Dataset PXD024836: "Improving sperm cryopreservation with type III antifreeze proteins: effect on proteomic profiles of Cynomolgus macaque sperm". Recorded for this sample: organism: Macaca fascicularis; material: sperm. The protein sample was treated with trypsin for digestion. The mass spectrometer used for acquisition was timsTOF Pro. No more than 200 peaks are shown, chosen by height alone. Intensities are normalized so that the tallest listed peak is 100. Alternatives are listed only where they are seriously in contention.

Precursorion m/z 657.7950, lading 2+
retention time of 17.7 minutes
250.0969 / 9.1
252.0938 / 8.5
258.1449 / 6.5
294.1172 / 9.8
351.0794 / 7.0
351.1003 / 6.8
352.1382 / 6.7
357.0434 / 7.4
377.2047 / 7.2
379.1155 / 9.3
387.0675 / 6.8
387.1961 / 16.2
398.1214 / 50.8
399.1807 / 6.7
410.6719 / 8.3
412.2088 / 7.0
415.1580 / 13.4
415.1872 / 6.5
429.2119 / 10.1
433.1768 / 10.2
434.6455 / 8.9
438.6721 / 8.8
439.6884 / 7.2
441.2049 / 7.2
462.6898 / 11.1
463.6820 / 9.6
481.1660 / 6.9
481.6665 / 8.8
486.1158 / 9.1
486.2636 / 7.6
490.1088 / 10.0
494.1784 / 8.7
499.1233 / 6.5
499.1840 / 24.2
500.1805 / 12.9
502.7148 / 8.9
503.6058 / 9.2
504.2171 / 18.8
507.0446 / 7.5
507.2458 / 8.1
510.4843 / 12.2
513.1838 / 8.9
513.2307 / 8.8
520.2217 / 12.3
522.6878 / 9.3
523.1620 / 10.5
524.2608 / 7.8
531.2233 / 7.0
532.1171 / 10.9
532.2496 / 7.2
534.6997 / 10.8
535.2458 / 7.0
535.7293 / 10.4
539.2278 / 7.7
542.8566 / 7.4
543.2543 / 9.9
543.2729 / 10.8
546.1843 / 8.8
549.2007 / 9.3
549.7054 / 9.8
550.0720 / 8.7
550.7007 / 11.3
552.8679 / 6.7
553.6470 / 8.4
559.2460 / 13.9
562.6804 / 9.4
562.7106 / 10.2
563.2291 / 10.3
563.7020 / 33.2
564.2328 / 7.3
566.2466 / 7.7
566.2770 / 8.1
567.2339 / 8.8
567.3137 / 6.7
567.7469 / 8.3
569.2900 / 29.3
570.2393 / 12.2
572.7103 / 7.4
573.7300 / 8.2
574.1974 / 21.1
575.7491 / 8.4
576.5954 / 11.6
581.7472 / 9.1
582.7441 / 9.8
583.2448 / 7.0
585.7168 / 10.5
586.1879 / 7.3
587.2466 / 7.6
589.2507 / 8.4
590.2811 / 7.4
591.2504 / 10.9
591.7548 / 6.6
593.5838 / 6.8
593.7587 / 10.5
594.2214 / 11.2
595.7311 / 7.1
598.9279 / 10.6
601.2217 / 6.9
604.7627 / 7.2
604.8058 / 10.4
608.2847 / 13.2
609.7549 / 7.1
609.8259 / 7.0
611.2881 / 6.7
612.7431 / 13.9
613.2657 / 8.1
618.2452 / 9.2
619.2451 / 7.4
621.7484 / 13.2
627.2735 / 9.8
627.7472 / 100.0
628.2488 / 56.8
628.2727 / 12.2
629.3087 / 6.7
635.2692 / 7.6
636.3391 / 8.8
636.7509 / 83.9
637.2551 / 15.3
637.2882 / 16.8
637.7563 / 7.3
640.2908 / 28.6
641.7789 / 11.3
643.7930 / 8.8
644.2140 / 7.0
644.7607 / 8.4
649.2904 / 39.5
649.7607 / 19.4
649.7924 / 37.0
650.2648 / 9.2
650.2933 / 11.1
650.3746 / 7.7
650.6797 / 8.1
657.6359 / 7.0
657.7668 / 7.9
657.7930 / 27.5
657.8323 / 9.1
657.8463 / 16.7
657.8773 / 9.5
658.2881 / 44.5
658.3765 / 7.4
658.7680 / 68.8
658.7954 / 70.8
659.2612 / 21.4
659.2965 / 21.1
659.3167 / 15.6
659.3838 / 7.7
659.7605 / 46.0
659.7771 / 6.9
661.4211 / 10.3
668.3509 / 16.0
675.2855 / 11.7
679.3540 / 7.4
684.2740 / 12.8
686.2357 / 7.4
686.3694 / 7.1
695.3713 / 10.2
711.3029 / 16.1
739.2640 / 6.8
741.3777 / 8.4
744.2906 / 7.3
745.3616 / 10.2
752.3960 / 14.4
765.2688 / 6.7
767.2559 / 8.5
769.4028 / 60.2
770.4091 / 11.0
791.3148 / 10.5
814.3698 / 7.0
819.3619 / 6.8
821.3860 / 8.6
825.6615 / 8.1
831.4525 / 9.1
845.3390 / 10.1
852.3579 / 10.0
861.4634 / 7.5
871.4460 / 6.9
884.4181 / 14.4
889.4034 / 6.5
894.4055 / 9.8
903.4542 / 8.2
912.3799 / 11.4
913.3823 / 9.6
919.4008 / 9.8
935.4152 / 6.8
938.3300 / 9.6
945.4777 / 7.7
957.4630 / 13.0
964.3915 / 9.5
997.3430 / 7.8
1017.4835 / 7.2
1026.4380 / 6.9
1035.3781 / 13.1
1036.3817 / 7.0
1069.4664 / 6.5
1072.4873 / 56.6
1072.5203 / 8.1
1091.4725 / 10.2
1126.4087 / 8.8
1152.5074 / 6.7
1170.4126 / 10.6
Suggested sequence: QNDGMTVWHAR [very high, 99%]
Elemental formula: C55H83N19O17S
Error: -13.7 ppm
Cleavages seen: 6 of 10
Neutral mass: 1313.575 Da
Peptide ends: one end was not made by the enzyme
Order not shown by the fragments: Q1-N2, W8-R11
Matched peaks: {"569.2900": "y4", "668.3509": "y5", "769.4028": "y6", "957.4630": "y8", "1072.4873": "y9", "415.1580": "b4", "398.1214": "b4-NH3", "649.2904": "precursor-NH3++", "657.7930": "precursor++", "649.7924": "precursor-NH3++ isotope", "650.2933": "precursor-NH3++ 2nd isotope", "770.4091": "y6 isotope"}